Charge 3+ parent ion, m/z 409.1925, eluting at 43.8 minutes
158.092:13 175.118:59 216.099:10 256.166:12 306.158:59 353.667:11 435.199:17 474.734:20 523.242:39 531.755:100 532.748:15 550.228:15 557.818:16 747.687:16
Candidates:
- YNEIRDEMR | very high
Modified residues: none | Calculated monoisotopic mass: 1224.5557 Da | Explained intensity: 83% | Cleavages seen: 7 of 8 | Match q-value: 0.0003 | Stretches of unproven order: E3-I4
Fragment ions:
158.092 13 y1-NH3
175.118 59 y1
216.099 10 none
256.166 12 none
306.158 59 y2
353.667 11 y5 2+
435.199 17 y3
474.734 20 y7 2+
523.242 39 y8-NH3 2+
531.755 100 y8 2+
532.748 15 none
550.228 15 y4
557.818 16 none
747.687 16 none

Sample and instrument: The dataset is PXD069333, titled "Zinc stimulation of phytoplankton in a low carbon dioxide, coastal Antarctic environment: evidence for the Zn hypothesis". Shipboard incubation experiments with natural coastal Antarctic phytoplankton communities tested whether zinc, iron and vitamin B12 limit growth. Seawater was amended with iron, zinc, B12, combinations, or the iron chelator desferrioxamine B, and the biomass was analysed by metaproteomics to detect zinc and iron stress proteins. Proteins were digested with trypsin. Instrument for these spectra: Orbitrap Fusion.